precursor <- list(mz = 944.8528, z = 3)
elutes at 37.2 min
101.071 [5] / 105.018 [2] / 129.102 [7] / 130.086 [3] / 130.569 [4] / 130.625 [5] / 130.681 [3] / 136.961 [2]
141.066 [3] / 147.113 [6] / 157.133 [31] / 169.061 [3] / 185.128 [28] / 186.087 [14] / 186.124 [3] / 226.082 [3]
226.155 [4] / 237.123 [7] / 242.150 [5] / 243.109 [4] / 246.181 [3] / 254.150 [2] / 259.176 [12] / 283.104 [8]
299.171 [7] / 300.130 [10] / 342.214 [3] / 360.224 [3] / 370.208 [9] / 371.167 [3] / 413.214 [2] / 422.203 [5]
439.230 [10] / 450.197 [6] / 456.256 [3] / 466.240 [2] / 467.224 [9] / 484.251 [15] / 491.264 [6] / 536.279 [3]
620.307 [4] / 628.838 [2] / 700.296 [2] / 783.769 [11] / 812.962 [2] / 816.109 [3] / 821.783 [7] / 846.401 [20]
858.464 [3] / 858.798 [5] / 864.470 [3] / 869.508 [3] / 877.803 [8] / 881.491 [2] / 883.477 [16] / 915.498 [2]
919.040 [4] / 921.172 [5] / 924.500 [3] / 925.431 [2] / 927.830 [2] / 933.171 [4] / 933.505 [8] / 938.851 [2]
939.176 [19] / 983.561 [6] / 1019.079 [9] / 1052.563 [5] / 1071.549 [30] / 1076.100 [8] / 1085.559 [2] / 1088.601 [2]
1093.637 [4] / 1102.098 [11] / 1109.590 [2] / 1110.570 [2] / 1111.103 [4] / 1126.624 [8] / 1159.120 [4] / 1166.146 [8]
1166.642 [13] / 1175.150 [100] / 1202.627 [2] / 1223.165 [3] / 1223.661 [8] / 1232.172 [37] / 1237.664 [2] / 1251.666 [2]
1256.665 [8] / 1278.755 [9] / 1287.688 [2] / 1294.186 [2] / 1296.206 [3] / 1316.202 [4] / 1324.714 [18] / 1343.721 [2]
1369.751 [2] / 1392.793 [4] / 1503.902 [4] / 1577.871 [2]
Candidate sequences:
  ALGQNPTNAEVLRVLGKPKPEEMNVK, 99%
PTMs: none
Monoisotopic mass: 2831.5327 Da
Precursor mass error: +1.3 ppm
Share of listed intensity explained: 73%
Protein: Myosin light chain 4 (MYL4, P12829)
Residues: 84-109
Measured neutral mass: 2831.537 Da
Residues whose order the peaks leave open: R13-V14, G16-K17, P18-K19, P20-E21
Assignments: 101.071 is imm. Q; 129.102 is y1-H2O; 130.086 is y1-NH3; 147.113 is y1; 157.133 is a2; 185.128 is b2; 186.087 is int GQ; 186.124 is int GK; 226.155 is int KP; 242.150 is b3; 243.109 is int QN; 246.181 is y2; 299.171 is int LGQ; 300.130 is int GQN; 342.214 is y3-H2O; 360.224 is y3; 370.208 is b4; 413.214 is int LGQN; 456.256 is a5; 466.240 is b5-H2O; 467.224 is b5-NH3; 484.251 is b5; 491.264 is y4; 536.279 is y9++; 620.307 is y5; 628.838 is y11++; 700.296 is int PEEMNV; 812.962 is y14++; 846.401 is y7; 864.470 is y23+++; 869.508 is y15++; 883.477 is y24+++; 919.040 is y16++; 921.172 is y25+++; 938.851 is precursor-H2O+++; 939.176 is precursor-NH3+++; 983.561 is y17++; 1019.079 is y18++; 1071.549 is y9; 1076.100 is y19++; 1126.624 is y20++; 1166.146 is y21-H2O++; 1166.642 is y21-NH3++; 1175.150 is y21++; 1223.165 is y22-H2O++; 1223.661 is y22-NH3++; 1232.172 is y22++; 1256.665 is y11; 1287.688 is y23-NH3++; 1294.186 is b24++; 1296.206 is y23++; 1316.202 is y24-NH3++; 1324.714 is y24++; 1343.721 is b25++; 1369.751 is y12

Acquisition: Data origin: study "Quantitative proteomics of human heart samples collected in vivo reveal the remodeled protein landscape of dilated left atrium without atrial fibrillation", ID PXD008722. Sample species: Homo sapiens. Recorded for this sample: material: right atrium biopsy; clinical group: mitral valve regurgitation; fraction: 5. Enzyme: trypsin. Mass spectrometer Q Exactive, fragmentation HCD.